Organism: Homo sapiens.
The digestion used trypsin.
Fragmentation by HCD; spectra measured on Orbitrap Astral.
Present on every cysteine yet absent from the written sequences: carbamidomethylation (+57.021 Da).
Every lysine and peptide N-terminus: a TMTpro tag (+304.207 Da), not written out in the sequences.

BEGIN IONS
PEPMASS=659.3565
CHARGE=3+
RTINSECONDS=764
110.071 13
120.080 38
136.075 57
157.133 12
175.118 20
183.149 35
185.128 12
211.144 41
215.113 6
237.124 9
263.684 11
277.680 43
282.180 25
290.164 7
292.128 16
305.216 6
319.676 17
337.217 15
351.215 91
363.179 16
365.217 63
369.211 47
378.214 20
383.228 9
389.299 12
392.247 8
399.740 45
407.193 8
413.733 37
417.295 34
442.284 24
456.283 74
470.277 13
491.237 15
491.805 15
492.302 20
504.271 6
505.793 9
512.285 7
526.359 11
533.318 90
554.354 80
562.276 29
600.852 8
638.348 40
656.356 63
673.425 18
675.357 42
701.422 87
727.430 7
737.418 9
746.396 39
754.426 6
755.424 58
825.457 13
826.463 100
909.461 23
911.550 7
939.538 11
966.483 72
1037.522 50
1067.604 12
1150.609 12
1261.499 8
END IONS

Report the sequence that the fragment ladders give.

Precursor at m/z 659.3565 and 3+, hence neutral mass 1975.048 Da.

y series, read from the C-terminus, starting from water plus a proton (19.018):
y1 175.118: +156.100 = R
y3 363.179: +188.061 = a mass that would fit G + M, or S + T
y4 491.237: +128.058 = Q
y5 562.276: +71.039 = A
y6 675.357: +113.081 = L/I
y7 746.396: +71.039 = A
y8 909.461: +163.065 = Y
y9 966.483: +57.022 = G
y10 1037.522: +71.039 = A
y11 1150.609: +113.087 = L/I
Spacing between the final y ion and MH+: 825.45 = an unassigned stretch

b ions: N-terminus first, starting mass one proton (1.007):
b1 392.247: +391.240 = S with the terminal +304.21
b3 656.356: +264.109 = a mass that would fit T + Y
b4 755.424: +99.068 = V
b5 826.463: +71.039 = A
b6 939.538: +113.075 = L/I
b(n) 1067.604: +128.066 = a mass that would fit Q, or A + G

Result: S[gap 264.109]VALAGYALAQ[gap 188.061]R, incomplete where a mass is shown. L = Leu or Ile.

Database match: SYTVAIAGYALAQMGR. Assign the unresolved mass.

YT weighs 264.111, for the gap of 264.109.
MG weighs 188.062, for the gap of 188.061.
Peptide mass: 1975.052 Da (calculated).

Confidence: 0.99
Identified fragments: Imm-Y = 136.075, y1+ = 175.118, y2-NH3+ = 215.113, int AGY = 292.128, intact tag = 305.216, y3+ = 363.179, b1+ = 392.247, y4+ = 491.237, y5+ = 562.276, b3-H2O+ = 638.348, b3+ = 656.356, y6+ = 675.357, a4+ = 727.430, b4-H2O+ = 737.418, y7+ = 746.396, b4+ = 755.424, b5+ = 826.463, y8+ = 909.461, a6+ = 911.550, b6+ = 939.538, y9+ = 966.483, y10+ = 1037.522, b8+ = 1067.604, y11+ = 1150.609